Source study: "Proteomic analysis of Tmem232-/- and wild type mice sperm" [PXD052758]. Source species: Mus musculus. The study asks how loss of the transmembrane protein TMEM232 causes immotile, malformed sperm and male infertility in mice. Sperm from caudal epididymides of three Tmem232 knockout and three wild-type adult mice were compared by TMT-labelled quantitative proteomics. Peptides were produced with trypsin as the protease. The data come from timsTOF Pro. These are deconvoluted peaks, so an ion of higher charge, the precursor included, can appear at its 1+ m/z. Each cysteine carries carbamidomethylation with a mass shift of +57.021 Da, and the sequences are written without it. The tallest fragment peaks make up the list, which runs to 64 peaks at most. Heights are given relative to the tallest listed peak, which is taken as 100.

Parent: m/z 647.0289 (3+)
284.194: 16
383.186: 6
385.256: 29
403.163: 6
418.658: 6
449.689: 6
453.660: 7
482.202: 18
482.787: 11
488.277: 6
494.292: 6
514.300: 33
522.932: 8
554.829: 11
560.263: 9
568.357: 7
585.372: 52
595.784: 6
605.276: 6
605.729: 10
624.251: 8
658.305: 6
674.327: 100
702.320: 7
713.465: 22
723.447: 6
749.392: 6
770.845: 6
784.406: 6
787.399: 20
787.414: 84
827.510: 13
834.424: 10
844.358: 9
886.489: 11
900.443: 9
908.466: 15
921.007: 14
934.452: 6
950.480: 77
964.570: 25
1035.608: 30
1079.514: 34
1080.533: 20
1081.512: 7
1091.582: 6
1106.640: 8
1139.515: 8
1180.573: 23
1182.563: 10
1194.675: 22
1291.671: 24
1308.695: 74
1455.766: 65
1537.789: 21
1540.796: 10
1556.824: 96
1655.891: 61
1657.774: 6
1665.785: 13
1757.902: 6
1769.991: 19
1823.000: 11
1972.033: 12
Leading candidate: VALVTFN[+0.9840]SAAHNKPSLIR (0.65); other (0.35)
Observed mass: 1938.065 Da
Assigned peaks: 284.19 -> b3; 482.79 -> y8^2; 585.37 -> y5; 713.47 -> y6; 827.51 -> y7; 964.57 -> y8; 1035.61 -> y9; 1106.64 -> y10; 1291.67 -> y12-17; 1308.70 -> y12; 1455.77 -> y13; 1556.82 -> y14; 1655.89 -> y15; 1823.00 -> y17-17